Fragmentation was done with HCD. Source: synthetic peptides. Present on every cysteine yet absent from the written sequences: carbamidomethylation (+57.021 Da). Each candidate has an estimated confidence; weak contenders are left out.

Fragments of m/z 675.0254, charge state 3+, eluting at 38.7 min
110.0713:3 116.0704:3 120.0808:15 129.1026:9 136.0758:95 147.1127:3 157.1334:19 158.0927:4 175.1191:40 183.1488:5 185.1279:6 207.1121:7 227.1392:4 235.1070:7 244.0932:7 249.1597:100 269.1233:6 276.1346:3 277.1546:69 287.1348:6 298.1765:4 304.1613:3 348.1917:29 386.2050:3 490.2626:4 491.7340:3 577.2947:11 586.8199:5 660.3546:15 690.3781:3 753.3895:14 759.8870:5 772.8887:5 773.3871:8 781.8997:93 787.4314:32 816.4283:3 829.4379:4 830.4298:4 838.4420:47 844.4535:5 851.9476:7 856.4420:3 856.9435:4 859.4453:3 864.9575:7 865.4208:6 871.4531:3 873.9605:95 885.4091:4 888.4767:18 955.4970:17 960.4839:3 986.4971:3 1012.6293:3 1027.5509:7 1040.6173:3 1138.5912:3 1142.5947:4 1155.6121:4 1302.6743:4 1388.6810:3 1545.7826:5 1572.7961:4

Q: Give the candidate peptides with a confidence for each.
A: LYAIGGEFQRTPISSVER (0.99)

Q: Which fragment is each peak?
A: 249.1597 a2; 136.0758 imm. Y; 873.9605 y16++; 781.8997 y14++; 277.1546 b2; 838.4420 y15++; 175.1191 y1; 787.4314 y7; 348.1917 b3; 157.1334 internal AI-CO; 888.4767 y8; 955.4970 y17++; 120.0808 imm. F; 660.3546 y11++; 753.3895 y13++; 577.2947 y5; 773.3871 y14-NH3++; 207.1121 internal YA-CO; 851.9476 b16-NH3++; 244.0932 internal GGE; 1027.5509 y9-NH3; 235.1070 internal YA; 864.9575 y16-H2O++; 287.1348 y2-NH3; 185.1279 internal AI; 772.8887 y14-H2O++; 586.8199 y10++; 1155.6121 y10-NH3; 298.1765 internal PIS; 158.0927 y1-NH3; 490.2626 y4; 1302.6743 y11-NH3; 829.4379 y15-H2O++; 276.1346 internal FQ; 690.3781 y6; 304.1613 y2; 871.4531 y8-NH3; 386.2050 y3-NH3

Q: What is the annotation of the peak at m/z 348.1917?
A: Ion b3 is the peak at m/z 348.1917: the first 3 residues (LYA), charge 1+.

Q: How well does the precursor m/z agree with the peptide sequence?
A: That is an error of +0.5 ppm, since the calculated m/z is 675.0251.